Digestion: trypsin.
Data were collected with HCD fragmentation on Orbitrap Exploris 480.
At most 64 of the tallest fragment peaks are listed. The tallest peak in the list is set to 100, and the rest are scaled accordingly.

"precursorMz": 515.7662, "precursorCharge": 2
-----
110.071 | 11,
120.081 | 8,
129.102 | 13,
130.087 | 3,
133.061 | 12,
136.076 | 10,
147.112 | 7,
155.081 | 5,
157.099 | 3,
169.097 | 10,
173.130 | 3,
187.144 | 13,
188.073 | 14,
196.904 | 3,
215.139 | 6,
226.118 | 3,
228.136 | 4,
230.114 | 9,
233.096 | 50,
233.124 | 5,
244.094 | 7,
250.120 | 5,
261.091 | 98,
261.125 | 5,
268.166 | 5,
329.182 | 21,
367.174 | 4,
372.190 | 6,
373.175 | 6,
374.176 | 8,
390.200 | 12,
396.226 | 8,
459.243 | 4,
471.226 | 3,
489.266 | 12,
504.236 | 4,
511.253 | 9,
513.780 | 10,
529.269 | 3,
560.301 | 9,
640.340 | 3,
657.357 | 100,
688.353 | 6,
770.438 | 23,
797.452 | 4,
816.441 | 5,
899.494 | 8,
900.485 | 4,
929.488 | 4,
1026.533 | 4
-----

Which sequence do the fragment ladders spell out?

The neutral mass of the precursor (m/z 515.7662, 2+) is 1029.518 Da.

Reading from the C-terminal end, the y series starts at water plus a proton (19.018):
y1 147.112: +128.094 = K
y3 390.200: +243.088 = tentatively D + Q, or E + N, or G + W, order unknown
y4 489.266: +99.066 = V
y5 560.301: +71.035 = A
y6 657.357: +97.056 = P
y7 770.438: +113.081 = L/I
y8 899.494: +129.056 = E
From the last y ion up to MH+: 131.03 = M

From a start of one proton (1.007), the b ions read from the N-terminal end:
b2 261.091: +260.084 = tentatively E + M, order unknown
b3 374.176: +113.085 = L/I
b4 471.226: +97.050 = P

Putting the steps together: MELPAV(243.088 Da)K. This is not a full sequence. Leu and Ile weigh the same, so both are written L.

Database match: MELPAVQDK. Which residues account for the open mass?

243.088: QD, 243.086 by calculation
The whole peptide comes to 1029.516 Da, against 1029.518 measured.

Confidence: very high, 99%
Peak labels: 129.102 = y1-H2O; 130.087 = y1-NH3; 147.112 = y1; 169.097 = internal PA; 228.136 = internal VQ; 233.096 = a2; 244.094 = internal QD; 261.091 = b2; 268.166 = internal PAV; 329.182 = y6++; 372.190 = y3-H2O; 373.175 = y3-NH3; 374.176 = b3; 390.200 = y3; 396.226 = internal PAVQ; 471.226 = b4; 489.266 = y4; 511.253 = internal PAVQD; 560.301 = y5; 657.357 = y6; 770.438 = y7; 899.494 = y8